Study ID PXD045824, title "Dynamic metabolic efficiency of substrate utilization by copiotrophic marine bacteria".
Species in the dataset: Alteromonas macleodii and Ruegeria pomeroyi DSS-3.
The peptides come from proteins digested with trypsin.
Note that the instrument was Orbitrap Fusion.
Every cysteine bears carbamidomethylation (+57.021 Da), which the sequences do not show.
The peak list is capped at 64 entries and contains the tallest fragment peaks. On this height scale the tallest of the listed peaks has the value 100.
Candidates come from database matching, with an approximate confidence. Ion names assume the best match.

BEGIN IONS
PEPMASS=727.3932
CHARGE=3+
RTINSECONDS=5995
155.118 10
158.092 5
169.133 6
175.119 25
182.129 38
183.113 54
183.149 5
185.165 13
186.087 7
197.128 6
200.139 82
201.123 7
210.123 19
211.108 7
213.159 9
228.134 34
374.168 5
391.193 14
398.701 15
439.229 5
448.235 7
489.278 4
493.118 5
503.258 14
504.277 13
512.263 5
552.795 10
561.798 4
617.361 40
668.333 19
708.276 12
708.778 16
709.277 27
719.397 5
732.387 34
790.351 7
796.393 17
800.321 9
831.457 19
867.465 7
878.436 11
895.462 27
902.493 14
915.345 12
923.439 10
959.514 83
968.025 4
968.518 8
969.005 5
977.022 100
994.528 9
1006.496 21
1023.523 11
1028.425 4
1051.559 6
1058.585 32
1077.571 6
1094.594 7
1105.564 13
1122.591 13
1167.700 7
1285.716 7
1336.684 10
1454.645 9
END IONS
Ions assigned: 175.12 = y1, 391.19 = y3, 504.28 = y4, 617.36 = y5, 732.39 = y6, 831.46 = y7, 902.49 = y8, 959.51 = y9, 1058.59 = y10, 1285.72 = y12, 977.02 = y18 2+, 228.13 = b2, 895.46 = b8, 448.24 = b8 2+, 1023.52 = b9, 512.26 = b9 2+, 1122.59 = b10, 561.80 = b10 2+, 158.09 = y1-NH3, 374.17 = y3-NH3, 968.03 = y18-H2O 2+, 968.52 = y18-NH3 2+, 210.12 = b2-H2O, 211.11 = b2-NH3, 878.44 = b8-NH3, 439.23 = b8-H2O 2+, 1006.50 = b9-NH3, 503.26 = b9-H2O 2+, 1105.56 = b10-NH3, 552.80 = b10-H2O 2+, 994.53 = b19-H2O 2+, 200.14 = a2, 867.47 = a8, 1094.59 = a10, 169.13 = internal-VP-CO, 183.11 = internal-IS-H2O, 197.13 = internal-VP, 201.12 = internal-IS, 668.33 = internal-PIREGD
Proposed peptide: QVPIREGDQVVGAVDLISER
Confidence: confident, 99%
Other candidates: none found
PTMs: none
Formula: C93H158N28O32
Theoretical neutral mass: 2179.1597 Da
Precursor error: -0.9 ppm
Intensity explained: 75%
Protein: Elongation factor G (SPO3533, Q5LMN0)
Location: 161-180
Organism: Ruegeria pomeroyi
Order not fixed by the main ion series: Q1-V2, P3-D8, S18-E19